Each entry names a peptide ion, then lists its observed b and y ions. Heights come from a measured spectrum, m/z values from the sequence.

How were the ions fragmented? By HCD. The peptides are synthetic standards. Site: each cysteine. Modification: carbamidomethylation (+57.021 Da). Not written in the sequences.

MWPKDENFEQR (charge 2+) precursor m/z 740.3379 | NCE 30
175.119 3 y1
303.178 7 y2
318.127 11 b2
533.252 10 y8++
581.778 100 y9++
674.818 11 y10++
693.331 4 y5
822.374 3 y6
937.401 20 y7
1065.496 7 y8
1162.549 49 y9

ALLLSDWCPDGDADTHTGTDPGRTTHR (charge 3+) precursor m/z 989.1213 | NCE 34
175.119 25 y1
185.128 38 b2
298.213 39 b3
312.178 3 y2
411.297 4 b4
412.728 33 y7++
413.226 14 y3
514.273 5 y4
718.853 25 y13++
811.885 14 y15++
824.449 100 y7
897.909 16 y17++
1003.949 18 y19++
1083.964 4 y20++
1177.004 5 y21++
1234.518 3 y22++
1278.034 6 y23++

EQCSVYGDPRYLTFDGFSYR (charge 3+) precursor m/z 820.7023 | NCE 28
175.119 2 y1
258.108 5 b2
418.139 2 b3
604.240 1 b5
629.304 7 y5
744.331 3 y6
761.378 100 y12++
847.402 7 y14++
891.400 1 y7
928.934 24 y15++
978.468 6 y16++
1021.984 11 y17++
1101.999 10 y18++
1105.531 1 y9

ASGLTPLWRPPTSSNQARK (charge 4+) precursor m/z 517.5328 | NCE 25
147.113 2 y1
159.076 21 b2
216.098 2 b3
329.182 4 b4
330.177 1 y9+++
395.712 1 y7++
414.562 1 y11+++
430.230 3 b5
514.283 3 y13+++
543.289 3 y10++
546.634 100 y14+++
580.316 70 y15+++
618.011 3 y16+++
621.339 4 y11++
637.018 19 y17+++
666.029 10 y18+++
703.385 1 y6
714.379 10 y12++
726.386 2 b14++
770.921 7 y13++
819.447 43 y14++
869.971 4 y15++

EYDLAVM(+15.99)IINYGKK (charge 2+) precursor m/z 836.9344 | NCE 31
147.113 17 y1
275.208 8 y2
293.113 15 b2
332.229 26 y3
408.140 85 b3
491.773 5 y8++
495.293 24 y4
521.224 14 b4
541.307 17 y9++
576.826 16 y10++
592.261 32 b5
609.336 56 y5
633.368 24 y11++
690.881 17 y12++
722.420 49 y6
772.413 12 y13++
835.504 51 y7
838.365 11 b7
951.449 8 b8
982.539 100 y8
1081.607 100 y9
1152.645 98 y10
1265.729 18 y11
1380.755 27 y12

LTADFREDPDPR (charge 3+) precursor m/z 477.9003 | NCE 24
175.119 2 y1
215.139 12 b2
242.629 1 y4++
272.172 100 y2
401.203 1 b4
474.725 1 b8++
484.251 7 y4
516.249 4 y8++
573.762 2 y9++
580.765 3 b10++
599.278 1 y5
609.281 17 y10++
659.805 15 y11++

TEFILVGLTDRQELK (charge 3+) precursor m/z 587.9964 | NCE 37
147.113 81 y1
231.098 100 b2
260.197 25 y2
378.166 23 b3
530.293 24 y9++
579.828 38 y10++
636.370 42 y11++
673.399 15 y5
760.424 13 b7
788.426 11 y6
889.474 27 y7
1002.558 11 y8
1059.579 62 y9
1158.648 36 y10
1271.732 14 y11

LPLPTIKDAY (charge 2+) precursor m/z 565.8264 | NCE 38
182.081 18 y1
211.144 100 b2
253.118 3 y2
324.228 8 b3
368.145 1 y3
404.216 38 y7++
421.281 1 b4
439.771 1 b8++
460.758 2 y8++
496.240 41 y4
522.329 2 b5
609.324 19 y5
635.413 1 b6
710.372 15 y6
763.508 1 b7
807.425 66 y7
878.535 1 b8
920.509 9 y8
949.572 1 b9
1017.562 2 y9

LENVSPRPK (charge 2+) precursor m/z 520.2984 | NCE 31
147.113 16 y1
243.134 53 b2
244.166 12 y2
357.177 45 b3
399.235 28 y7++
456.245 14 b4
463.756 22 y8++
497.319 44 y4
543.277 5 b5
584.352 100 y5
683.420 25 y6
797.463 75 y7
926.505 13 y8

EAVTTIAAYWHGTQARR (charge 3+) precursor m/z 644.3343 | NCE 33
175.119 13 y1
201.087 29 b2
300.155 4 b3
316.185 1 y5++
401.203 2 b4
413.226 4 y7++
506.265 4 y8++
587.797 12 y9++
623.315 26 y10++
650.820 4 b12++
658.834 85 y11++
688.385 4 y6
715.376 54 y12++
765.900 64 y13++
816.424 100 y14++
825.444 4 y7
865.958 28 y15++
901.476 4 y16++

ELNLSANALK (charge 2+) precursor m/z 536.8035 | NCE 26
147.113 20 y1
243.134 20 b2
260.197 8 y2
331.234 6 y3
357.177 16 b3
415.740 4 y8++
445.277 6 y4
516.314 34 y5
603.346 100 y6
716.430 26 y7
830.473 58 y8

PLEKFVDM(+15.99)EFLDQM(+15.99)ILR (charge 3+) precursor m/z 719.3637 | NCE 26
175.119 23 y1
211.144 19 b2
288.203 19 y2
338.694 4 y5++
340.187 11 b3
396.208 5 y6++
401.287 12 y3
415.226 5 b7++
452.750 9 y7++
468.282 7 b4
488.744 12 b8++
526.284 8 y8++
548.323 17 y4
553.265 53 b9++
590.805 1 y9++
615.350 7 b5
626.800 35 b10++
664.323 3 y10++
676.381 32 y5
683.342 8 b11++
714.419 14 b6
721.836 1 y11++
740.855 11 b12++
791.408 100 y6
804.884 4 b13++
829.445 10 b7
844.905 1 y13++
878.402 6 b14++
904.492 71 y7
908.952 5 y14++
934.944 2 b15++
973.474 14 y15++
976.481 6 b8
991.486 2 b16++
1030.016 10 y16++
1051.560 23 y8
1105.523 22 b9
1180.603 7 y9
1252.592 12 b10
1327.638 1 y10
1365.676 3 b11
1442.665 2 y11
1480.703 2 b12
1541.734 1 y12

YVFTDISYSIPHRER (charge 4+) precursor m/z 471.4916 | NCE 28
175.119 6 y1
263.139 14 b2
299.164 1 y4++
304.162 1 y2
347.691 20 y5++
353.189 3 y8+++
382.200 1 y9+++
404.233 7 y6++
410.207 4 b3
447.749 54 y7++
460.263 1 y3
511.255 2 b4
529.281 58 y8++
572.797 100 y9++
626.282 15 b5
629.339 6 y10++
686.852 13 y11++
694.374 6 y5
737.376 8 y12++
739.366 2 b6